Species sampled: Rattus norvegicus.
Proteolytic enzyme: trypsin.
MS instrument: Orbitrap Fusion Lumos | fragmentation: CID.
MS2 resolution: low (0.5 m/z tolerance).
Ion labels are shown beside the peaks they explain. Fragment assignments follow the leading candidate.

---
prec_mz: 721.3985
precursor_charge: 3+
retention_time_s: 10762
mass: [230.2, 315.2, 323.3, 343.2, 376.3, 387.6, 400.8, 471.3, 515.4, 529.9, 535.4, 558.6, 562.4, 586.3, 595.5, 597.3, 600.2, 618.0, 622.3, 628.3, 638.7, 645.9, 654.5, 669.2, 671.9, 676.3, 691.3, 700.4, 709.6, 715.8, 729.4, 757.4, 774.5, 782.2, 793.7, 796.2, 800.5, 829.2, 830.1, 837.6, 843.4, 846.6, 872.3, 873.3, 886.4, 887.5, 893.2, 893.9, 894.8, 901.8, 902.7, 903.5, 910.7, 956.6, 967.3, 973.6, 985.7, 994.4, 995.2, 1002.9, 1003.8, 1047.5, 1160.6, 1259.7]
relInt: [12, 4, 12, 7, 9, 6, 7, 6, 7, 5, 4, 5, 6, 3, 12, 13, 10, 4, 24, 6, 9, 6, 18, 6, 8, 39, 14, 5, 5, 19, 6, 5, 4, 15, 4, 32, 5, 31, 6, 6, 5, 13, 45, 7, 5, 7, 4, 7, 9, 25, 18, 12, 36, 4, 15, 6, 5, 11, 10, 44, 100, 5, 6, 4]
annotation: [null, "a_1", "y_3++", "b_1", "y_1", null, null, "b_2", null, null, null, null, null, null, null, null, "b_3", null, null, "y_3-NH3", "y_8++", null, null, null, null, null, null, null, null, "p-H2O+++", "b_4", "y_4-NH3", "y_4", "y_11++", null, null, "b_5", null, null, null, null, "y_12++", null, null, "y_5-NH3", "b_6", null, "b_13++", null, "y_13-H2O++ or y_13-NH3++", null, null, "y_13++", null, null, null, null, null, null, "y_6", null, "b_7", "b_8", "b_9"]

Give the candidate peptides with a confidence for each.
[TMT6plex]-IQEEASC[Carbamidomethyl]LVEELRK[TMT6plex]
Posterior probability: 0.99
Other contenders: none